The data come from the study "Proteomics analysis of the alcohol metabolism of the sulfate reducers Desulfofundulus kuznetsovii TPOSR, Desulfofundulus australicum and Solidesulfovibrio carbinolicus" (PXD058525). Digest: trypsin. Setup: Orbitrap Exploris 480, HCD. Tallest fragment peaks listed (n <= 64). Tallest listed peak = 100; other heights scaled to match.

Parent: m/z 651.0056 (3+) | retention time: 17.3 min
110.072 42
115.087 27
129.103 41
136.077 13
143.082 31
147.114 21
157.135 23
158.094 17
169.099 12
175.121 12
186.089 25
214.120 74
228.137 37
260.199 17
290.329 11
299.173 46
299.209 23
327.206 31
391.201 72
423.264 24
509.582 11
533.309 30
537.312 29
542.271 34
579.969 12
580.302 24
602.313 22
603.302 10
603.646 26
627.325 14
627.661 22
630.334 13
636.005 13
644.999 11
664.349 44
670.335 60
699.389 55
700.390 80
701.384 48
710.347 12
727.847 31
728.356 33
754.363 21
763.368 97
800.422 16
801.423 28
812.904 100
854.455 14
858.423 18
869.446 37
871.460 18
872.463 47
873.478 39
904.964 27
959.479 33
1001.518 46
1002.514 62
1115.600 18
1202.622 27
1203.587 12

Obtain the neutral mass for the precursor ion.
With 1.00728 as the proton mass, (m/z − 1.00728) × 3 = 1949.995 Da.

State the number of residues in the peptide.
Residues: 20.

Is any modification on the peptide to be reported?
Negative.

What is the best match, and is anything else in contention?
AAAIVADHGSVTGHMASLSR
Assignment confidence: near certain

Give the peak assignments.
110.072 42 Imm-H
115.087 27 a2
129.103 41 none
136.077 13 none
143.082 31 b2
147.114 21 none
157.135 23 none
158.094 17 y1-NH3
169.099 12 none
175.121 12 y1
186.089 25 none
214.120 74 b3
228.137 37 none
260.199 17 none
290.329 11 none
299.173 46 none
299.209 23 a4
327.206 31 b4
391.201 72 none
423.264 24 none
509.582 11 none
533.309 30 y5
537.312 29 none
542.271 34 none
579.969 12 y17+++
580.302 24 y17+++ isotope
602.313 22 none
603.302 10 none
603.646 26 y18+++
627.325 14 y19+++
627.661 22 y19+++ isotope
630.334 13 none
636.005 13 none
644.999 11 precursor-H2O+++
664.349 44 y6
670.335 60 y13++
699.389 55 none
700.390 80 none
701.384 48 none
710.347 12 none
727.847 31 y14++
728.356 33 y14++ isotope
754.363 21 y15-H2O++
763.368 97 y15++
800.422 16 none
801.423 28 none
812.904 100 y16++
854.455 14 none
858.423 18 y8
869.446 37 y17++
871.460 18 none
872.463 47 none
873.478 39 none
904.964 27 y18++
959.479 33 y9
1001.518 46 none
1002.514 62 none
1115.600 18 none
1202.622 27 none
1203.587 12 none